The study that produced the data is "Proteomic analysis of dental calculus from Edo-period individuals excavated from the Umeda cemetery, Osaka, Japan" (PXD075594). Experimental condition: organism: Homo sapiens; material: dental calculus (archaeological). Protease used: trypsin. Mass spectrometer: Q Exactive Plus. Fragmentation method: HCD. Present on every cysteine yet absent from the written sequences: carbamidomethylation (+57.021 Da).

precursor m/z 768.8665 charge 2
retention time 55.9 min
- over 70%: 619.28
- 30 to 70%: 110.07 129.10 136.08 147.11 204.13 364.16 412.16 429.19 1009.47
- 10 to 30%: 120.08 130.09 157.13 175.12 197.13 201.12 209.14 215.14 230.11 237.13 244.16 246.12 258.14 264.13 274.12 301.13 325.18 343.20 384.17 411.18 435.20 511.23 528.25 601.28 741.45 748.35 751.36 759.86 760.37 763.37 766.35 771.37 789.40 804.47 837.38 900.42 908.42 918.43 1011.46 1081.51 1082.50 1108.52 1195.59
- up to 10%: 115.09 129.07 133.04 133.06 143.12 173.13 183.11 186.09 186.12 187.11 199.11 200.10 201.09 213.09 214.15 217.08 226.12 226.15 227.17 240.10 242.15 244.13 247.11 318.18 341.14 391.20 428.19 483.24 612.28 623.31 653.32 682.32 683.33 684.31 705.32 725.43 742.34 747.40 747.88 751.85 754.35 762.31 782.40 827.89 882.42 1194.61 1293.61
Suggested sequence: QYHVTAAFPSACGK [99%]
Mods: only the fixed ones; Calculated monoisotopic mass: 1535.7191 Da; Precursor mass error: -0.4 ppm; Intensity explained: 65%; Bonds covered: 11 of 13; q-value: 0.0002; Neutral mass: 1535.718 Da; Order not fixed by the main ion series: Q1-Y2, P9-S10
Labelled peaks: {"immonium H": 110.07, "immonium F": 120.08, "y1-H2O": 129.10, "y1-NH3": 130.09, "immonium C(cam)": 133.04, "immonium Y": 136.08, "y1": 147.11, "internal-VT-CO": 173.13, "internal-VT-H2O": 183.11, "y2-H2O": 186.12, "y2-NH3": 187.11, "internal-VT": 201.12, "y2": 204.13, "internal-HV-CO": 209.14, "internal-TAA-H2O": 226.12, "internal-HV": 237.13, "internal-TAA": 244.13, "a2": 264.13, "b2-H2O": 274.12, "internal-YH": 301.13, "internal-VTAA": 343.20, "y3": 364.16, "b3-H2O": 411.18, "b3-NH3": 412.16, "b3": 429.19, "y4": 435.20, "b4-NH3": 511.23, "b4": 528.25, "y6-H2O": 601.28, "b5-NH3": 612.28, "y6": 619.28, "y12(2+)": 623.31, "b6-H2O": 682.32, "y7-H2O": 748.35, "b7-NH3": 754.35, "parent-H2O(2+)": 759.86, "parent-H2O(2+) 13C": 760.37, "y7": 766.35, "b7": 771.37, "y8": 837.38, "b8-H2O": 900.42, "y9": 908.42, "b8": 918.43, "y10": 1009.47, "y11": 1108.52}